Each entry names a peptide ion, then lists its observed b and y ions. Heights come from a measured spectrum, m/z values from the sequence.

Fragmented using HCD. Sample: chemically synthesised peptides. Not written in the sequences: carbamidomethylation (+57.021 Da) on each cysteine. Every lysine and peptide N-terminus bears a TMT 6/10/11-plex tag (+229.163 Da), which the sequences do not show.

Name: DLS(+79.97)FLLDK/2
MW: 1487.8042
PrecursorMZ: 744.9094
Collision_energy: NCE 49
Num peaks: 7
345.197 999 b1
376.276 569 y1
458.281 150 b2
491.303 140 y2
604.387 90 y3
717.471 40 y4
864.539 20 y5

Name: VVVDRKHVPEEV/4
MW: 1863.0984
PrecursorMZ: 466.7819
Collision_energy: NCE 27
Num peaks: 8
118.086 110 y1
247.129 10 y2
431.612 70 b7+++
464.634 430 b8+++
473.224 40 y4
496.985 20 b9+++
540.000 569 b10+++
583.014 999 b11+++

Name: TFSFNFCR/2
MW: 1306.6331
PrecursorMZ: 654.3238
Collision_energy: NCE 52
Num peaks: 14
175.119 999 y1
331.218 929 b1
335.150 200 y2
372.168 40 y5++
478.286 669 b2
482.218 90 y3
489.219 20 y7++
565.318 959 b3
596.261 40 y4
712.387 120 b4
743.329 20 y5
826.430 90 b5
830.361 30 y6
977.430 20 y7

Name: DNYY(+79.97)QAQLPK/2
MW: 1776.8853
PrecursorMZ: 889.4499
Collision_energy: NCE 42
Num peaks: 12
345.197 500 b1
376.276 280 y1
459.240 270 b2
473.328 999 y2
586.413 100 y3
622.303 220 b3
714.471 20 y4
785.508 30 y5
865.333 110 b4
993.392 80 b5
1064.429 60 b6
1192.487 30 b7

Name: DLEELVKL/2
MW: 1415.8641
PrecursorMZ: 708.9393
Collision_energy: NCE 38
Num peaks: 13
345.197 999 b1
458.281 340 b2
489.360 829 y2
587.324 589 b3
588.428 460 y3
643.392 669 b7++
701.512 380 y4
716.366 969 b4
829.450 869 b5
830.555 180 y5
928.519 689 b6
959.597 250 y6
1072.682 290 y7

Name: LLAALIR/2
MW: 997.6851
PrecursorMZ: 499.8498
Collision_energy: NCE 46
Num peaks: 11
175.119 989 y1
288.203 100 y2
343.254 460 b1
401.287 50 y3
456.338 440 b2
472.324 50 y4
527.375 949 b3
543.361 100 y5
598.413 999 b4
656.445 150 y6
711.497 130 b5

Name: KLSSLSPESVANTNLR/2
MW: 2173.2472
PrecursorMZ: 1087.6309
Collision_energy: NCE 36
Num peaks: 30
175.119 500 y1
288.203 90 y2
402.246 70 y3
503.294 120 y4
587.428 999 b1
617.337 120 y5
650.897 150 b8++
688.374 200 y6
694.414 330 b9++
700.512 340 b2
743.948 160 b10++
779.466 270 b11++
787.544 220 b3
836.488 190 b12++
874.474 400 y8
874.576 130 b4
887.012 70 b13++
944.033 80 b14++
987.660 390 b5
1000.575 130 b15++
1003.517 40 y9
1074.692 619 b6
1100.569 609 y10
1187.601 500 y11
1387.718 270 y13
1474.750 410 y14
1486.888 120 b10
1557.925 120 b11
1587.834 420 y15
1671.968 60 b12

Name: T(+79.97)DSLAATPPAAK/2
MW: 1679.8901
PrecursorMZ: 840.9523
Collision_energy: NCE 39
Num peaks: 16
376.276 270 y1
411.184 50 b1
447.313 190 y2
518.350 90 y3
526.211 80 b2
613.243 30 b3
615.403 290 y4
712.456 999 y5
726.327 20 b4
797.364 60 b5
813.503 120 y6
868.401 30 b6
884.540 70 y7
955.577 70 y8
1068.661 10 y9
1155.693 30 y10

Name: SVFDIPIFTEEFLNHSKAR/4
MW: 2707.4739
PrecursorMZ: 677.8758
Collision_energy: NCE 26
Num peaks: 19
416.271 20 b2
444.252 10 y9+++
471.278 20 y6++
520.949 30 y11+++
527.820 20 y7++
569.972 90 y12+++
601.354 50 y8++
607.667 10 y13+++
640.018 470 y14+++
665.875 90 y9++
678.366 999 b4
730.396 100 y10++
780.920 250 y11++
791.450 420 b5
845.461 20 b18+++
854.454 360 y12++
910.996 90 y13++
959.523 180 y14++
1001.587 50 b7

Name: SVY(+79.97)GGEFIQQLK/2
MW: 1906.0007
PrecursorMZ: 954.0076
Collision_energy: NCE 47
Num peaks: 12
317.202 999 b1
376.276 549 y1
416.271 470 b2
489.360 230 y2
617.418 100 y3
659.300 150 b3
716.322 90 b4
745.477 70 y4
773.343 170 b5
902.386 300 b6
1049.454 110 b7
1162.538 40 b8